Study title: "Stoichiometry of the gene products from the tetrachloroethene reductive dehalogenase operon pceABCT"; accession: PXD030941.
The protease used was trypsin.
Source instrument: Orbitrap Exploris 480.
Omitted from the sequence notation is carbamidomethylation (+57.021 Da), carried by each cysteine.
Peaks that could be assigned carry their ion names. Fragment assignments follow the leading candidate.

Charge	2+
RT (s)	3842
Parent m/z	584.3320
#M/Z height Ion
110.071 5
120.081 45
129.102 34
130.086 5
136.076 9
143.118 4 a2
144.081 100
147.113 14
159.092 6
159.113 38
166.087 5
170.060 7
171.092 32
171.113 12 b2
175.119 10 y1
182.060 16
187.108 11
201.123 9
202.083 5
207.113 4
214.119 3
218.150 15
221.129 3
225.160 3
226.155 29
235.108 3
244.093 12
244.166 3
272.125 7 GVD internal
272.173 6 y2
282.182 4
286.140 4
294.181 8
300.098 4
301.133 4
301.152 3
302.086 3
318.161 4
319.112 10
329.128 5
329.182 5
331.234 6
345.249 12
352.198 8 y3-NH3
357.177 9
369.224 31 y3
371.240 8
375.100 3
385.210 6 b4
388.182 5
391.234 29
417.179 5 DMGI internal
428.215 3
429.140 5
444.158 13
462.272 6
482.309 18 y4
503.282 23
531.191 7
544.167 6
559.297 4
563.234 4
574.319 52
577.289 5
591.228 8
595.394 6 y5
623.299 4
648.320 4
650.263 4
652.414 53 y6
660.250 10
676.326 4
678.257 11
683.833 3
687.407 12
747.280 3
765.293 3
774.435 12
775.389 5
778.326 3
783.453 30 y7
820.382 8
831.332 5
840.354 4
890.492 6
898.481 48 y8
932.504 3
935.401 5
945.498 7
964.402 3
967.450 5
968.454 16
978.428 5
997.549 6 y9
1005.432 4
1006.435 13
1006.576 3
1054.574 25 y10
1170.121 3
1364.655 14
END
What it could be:
#1 LGVDMGILPPR	high, 99%
Modified residues: none
Chemical formula: C52H90N14O14S
Monoisotopic mass: 1166.6482 Da
Matched intensity: 24%
Backbone bonds with an ion: 10 of 10
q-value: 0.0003
Observed mass: 1166.649 Da